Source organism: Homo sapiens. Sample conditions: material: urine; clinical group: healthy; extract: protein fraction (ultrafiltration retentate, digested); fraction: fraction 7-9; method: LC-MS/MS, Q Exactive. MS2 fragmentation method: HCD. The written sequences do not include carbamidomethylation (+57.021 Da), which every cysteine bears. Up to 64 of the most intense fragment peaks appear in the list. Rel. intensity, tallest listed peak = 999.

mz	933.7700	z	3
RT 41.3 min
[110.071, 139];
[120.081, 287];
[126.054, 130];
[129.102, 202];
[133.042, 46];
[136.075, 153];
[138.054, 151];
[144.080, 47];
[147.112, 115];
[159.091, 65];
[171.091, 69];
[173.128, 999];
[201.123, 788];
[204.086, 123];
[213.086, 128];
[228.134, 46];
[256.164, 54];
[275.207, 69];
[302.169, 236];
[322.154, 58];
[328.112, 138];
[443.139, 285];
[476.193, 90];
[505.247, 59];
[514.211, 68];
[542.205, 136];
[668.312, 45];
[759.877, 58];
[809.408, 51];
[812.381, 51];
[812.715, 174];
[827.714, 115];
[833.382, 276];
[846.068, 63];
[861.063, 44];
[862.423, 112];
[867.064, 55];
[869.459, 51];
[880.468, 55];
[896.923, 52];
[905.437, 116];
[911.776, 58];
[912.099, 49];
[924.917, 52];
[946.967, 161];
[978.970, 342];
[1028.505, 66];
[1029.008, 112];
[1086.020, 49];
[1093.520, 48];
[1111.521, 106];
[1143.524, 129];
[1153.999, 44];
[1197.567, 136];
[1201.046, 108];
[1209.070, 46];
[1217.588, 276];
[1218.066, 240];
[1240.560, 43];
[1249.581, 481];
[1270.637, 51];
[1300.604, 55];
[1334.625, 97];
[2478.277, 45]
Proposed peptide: SLTPDDDVFQYLAHTYASRNPNM[Oxidation]K
Conf.: 0.99
Explained intensity: 70%
Cleavages seen: 14 of 23
From protein: Carboxypeptidase M (CPM, P14384)
Residues: 214-237
Protein's organism: Homo sapiens
Measured neutral mass: 2798.288 Da
Residues the ladder does not order: S1-L2, Q10-Y11, L12-A13, T15-A17, S18-N20, P21-M23
Matched peaks: 110.071 is immonium H, 120.081 is immonium F, 129.102 is y1-H2O, 136.075 is immonium Y, 147.112 is y1, 173.128 is a2, 201.123 is b2, 213.086 is PD internal, 302.169 is b3, 328.112 is PDD internal, 443.139 is PDDD internal, 505.247 is y4, 542.205 is PDDDV internal, 759.877 is y13++, 833.382 is y21+++, 862.423 is y7, 867.064 is y22+++, 869.459 is y8-CH4SO, 896.923 is y15-NH3++, 905.437 is y15++, 924.917 is b16-H2O++, 946.967 is y16-CH4SO++, 978.970 is y16++, 1028.505 is y17++, 1029.008 is y17++ iso1, 1086.020 is y18++, 1143.524 is y19++, 1197.567 is y10, 1201.046 is y20++, 1240.560 is y21-H2O++, 1249.581 is y21++, 1334.625 is y11